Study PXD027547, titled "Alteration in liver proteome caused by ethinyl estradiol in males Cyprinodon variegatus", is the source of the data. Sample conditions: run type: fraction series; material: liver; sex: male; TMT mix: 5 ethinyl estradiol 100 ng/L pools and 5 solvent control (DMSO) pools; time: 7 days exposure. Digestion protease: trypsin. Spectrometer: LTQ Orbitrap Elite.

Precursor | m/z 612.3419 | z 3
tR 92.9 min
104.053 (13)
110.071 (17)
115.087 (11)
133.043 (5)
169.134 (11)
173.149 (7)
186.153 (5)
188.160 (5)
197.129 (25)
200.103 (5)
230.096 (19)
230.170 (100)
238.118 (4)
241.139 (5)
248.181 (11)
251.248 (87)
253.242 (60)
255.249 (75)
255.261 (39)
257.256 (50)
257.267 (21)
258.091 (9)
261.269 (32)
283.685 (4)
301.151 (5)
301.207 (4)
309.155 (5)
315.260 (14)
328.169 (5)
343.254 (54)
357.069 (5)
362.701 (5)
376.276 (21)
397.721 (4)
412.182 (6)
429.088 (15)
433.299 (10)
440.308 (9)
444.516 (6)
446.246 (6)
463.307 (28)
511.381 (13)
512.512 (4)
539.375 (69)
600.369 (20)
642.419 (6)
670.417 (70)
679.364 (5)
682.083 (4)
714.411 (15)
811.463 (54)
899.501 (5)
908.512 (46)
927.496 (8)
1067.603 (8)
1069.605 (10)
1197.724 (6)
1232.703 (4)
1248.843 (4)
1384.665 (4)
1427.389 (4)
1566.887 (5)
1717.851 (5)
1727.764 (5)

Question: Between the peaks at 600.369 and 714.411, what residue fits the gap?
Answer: The peaks are 114.042 apart, matching asparagine (N) with residue mass 114.043.

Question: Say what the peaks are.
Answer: 376.276: y1 | 463.307: y2 | 600.369: y3 | 714.411: y4 | 811.463: y5 | 908.512: y6 | 343.254: b1 | 440.308: b2 | 539.375: b3 | 670.417: b4 | 927.496: b6 | 397.721: y5-NH3²⁺ | 446.246: y6-NH3²⁺ | 315.260: a1 | 511.381: a3 | 642.419: a4 | 899.501: a6 | 309.155: int. PPN | 328.169: int. PVM | 104.053: immonium M | 110.071: immonium H | 133.043: immonium C(cam) | 230.170: whole tag

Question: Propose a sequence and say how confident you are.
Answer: [+229.1629]-LPVMPC[+57.0215]PPNHSK[+229.1629]
Posterior probability: 99%

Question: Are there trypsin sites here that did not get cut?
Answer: None present.